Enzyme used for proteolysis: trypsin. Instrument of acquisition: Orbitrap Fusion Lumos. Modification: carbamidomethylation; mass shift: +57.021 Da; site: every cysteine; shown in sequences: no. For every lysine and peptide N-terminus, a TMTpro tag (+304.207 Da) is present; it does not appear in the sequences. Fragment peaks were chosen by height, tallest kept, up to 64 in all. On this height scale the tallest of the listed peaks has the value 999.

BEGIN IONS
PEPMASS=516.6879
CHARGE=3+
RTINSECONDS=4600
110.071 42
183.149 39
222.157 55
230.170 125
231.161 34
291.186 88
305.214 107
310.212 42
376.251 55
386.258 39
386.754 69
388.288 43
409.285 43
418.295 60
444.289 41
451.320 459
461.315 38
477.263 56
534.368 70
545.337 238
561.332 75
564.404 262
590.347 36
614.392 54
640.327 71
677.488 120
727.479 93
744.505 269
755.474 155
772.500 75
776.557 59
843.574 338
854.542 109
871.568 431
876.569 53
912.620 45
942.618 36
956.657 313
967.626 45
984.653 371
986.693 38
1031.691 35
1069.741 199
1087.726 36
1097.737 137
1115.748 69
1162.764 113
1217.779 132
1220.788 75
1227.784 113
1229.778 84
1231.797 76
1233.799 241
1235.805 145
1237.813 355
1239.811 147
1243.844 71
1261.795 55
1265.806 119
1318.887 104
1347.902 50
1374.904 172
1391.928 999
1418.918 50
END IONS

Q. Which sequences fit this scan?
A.
#1 RTPIVIIK | high

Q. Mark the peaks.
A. y1 = 451.320; b5 = 871.568; b6 = 984.653; a5 = 843.574; a6 = 956.657; a4 = 744.505; y2 = 564.404; b2-NH3 = 545.337; a7 = 1069.741; b4-NH3 = 755.474; b7 = 1097.737; y3 = 677.488; b5-NH3 = 854.542; tag ion = 305.214; b4 = 772.500; a2 = 534.368; b4²⁺ = 386.754; y4 = 776.557; b6-NH3 = 967.626; int PIV = 310.212; b1 = 461.315; y6 = 986.693; b1²⁺ = 231.161

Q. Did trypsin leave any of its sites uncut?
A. It contains 1, located after R1.